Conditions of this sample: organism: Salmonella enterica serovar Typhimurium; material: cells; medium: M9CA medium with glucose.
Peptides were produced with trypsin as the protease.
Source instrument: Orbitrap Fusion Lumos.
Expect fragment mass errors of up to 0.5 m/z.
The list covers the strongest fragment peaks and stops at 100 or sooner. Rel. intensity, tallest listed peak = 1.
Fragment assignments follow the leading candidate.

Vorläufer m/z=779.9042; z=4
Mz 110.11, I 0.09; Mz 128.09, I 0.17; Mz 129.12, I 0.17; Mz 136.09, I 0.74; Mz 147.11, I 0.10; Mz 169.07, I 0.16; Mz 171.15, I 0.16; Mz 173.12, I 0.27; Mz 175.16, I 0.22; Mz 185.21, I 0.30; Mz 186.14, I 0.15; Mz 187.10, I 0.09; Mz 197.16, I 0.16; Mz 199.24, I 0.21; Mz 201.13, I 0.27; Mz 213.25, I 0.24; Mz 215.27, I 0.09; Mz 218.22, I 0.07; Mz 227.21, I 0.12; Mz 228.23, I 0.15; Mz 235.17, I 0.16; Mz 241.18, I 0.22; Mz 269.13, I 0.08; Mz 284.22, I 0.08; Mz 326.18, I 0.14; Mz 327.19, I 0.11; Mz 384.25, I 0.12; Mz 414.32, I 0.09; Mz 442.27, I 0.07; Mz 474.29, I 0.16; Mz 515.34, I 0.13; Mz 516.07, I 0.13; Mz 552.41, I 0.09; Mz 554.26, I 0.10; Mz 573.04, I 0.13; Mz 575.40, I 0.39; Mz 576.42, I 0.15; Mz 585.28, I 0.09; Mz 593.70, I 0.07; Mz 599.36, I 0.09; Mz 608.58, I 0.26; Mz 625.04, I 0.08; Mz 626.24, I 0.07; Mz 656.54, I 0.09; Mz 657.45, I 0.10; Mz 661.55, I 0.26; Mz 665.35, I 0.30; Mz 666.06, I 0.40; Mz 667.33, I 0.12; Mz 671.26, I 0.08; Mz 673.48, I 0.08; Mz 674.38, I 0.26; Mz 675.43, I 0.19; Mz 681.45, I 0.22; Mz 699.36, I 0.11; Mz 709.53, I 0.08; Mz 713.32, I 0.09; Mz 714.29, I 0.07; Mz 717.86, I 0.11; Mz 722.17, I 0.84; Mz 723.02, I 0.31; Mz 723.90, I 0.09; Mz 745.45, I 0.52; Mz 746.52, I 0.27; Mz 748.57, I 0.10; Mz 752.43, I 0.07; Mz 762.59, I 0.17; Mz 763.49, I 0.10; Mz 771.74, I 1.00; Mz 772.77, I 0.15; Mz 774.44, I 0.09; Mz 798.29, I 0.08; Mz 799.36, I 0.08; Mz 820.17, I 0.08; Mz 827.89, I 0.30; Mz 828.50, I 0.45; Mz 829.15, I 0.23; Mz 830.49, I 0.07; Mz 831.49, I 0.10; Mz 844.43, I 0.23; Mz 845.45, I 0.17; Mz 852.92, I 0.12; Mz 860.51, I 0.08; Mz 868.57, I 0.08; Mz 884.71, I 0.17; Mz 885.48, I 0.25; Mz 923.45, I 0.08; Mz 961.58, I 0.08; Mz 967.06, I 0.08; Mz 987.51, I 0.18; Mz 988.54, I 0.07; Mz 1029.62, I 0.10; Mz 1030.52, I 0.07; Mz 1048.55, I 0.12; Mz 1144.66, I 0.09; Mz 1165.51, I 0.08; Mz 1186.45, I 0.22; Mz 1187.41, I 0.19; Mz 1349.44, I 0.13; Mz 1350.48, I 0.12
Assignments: 175.16 is y1 +R, 474.29 is y4 +GNK, 575.40 is y5 +T, 674.38 is y6 +V, 745.45 is y7 +A, 844.43 is y8 +V, 1029.62 is y9 +K[Carbamidomethyl], 1144.66 is y10 +D, 573.04 is y10++, 608.58 is y11++ +A, 665.35 is y12++ +N, 722.17 is y13++ +L, 771.74 is y14++ +V, 884.71 is y16++ +II, 201.13 is b2 +AE, 699.36 is b6, 798.29 is b7 +V, 1186.45 is b11, 593.70 is b11++, 829.15 is b15-H2O++, 173.12 is a2, 671.26 is a6, 110.11 is imm H, 136.09 is imm Y, 576.42 is y5 M+1, 746.52 is y7 M+1, 1030.52 is y9 M+1, 1187.41 is b11 M+1
Match: AEYTPHVDTGDYIIVLNADK[Carbamidomethyl]VAVTGNKR (fairly confident)
Modified residues: carbamidomethylation on K20 | Formula: C137H218N38O45 | Precursor error: -2.0 ppm | Bonds covered: 17 of 27 | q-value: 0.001 | Precursor neutral mass: 3115.588 Da